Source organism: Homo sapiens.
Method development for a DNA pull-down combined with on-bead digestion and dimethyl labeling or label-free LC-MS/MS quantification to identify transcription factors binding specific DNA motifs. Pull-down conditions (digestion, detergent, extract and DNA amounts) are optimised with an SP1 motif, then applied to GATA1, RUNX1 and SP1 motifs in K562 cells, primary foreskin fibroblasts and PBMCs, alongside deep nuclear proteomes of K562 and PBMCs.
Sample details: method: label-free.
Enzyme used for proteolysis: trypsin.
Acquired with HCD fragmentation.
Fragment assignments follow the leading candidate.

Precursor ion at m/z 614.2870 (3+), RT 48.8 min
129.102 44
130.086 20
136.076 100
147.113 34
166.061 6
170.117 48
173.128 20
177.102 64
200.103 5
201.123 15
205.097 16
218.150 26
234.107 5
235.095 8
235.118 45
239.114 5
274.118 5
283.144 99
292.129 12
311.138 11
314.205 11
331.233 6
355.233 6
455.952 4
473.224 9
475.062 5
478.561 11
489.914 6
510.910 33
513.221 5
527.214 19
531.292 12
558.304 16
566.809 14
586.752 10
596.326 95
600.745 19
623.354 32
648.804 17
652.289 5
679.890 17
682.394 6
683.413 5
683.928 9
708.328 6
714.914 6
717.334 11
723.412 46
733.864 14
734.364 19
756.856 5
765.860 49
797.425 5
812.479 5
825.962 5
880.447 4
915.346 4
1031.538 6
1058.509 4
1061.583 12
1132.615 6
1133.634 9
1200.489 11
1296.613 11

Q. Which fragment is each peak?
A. y1 = 147.113; y2 = 218.150; y3 = 331.233; y6 = 682.394; y7 = 797.425; y9 = 1058.509; y11 = 1296.613; y11²⁺ = 648.804; y12²⁺ = 717.334; y12³⁺ = 478.561; y13²⁺ = 765.860; y13³⁺ = 510.910; b2 = 311.138; y1-H2O = 129.102; y1-NH3 = 130.086; y2-NH3 = 201.123; y3-NH3 = 314.205; y12-H2O²⁺ = 708.328; y13-CH4SO²⁺ = 733.864; y13-H2O²⁺ = 756.856; a2 = 283.144; int PHTH = 473.224; imm(Y) = 136.076; y13-CH4SO²⁺ M+1 = 734.364

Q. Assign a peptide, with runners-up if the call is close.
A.
1. FYPHTHNM[+15.9949]DGFFIAK (0.99)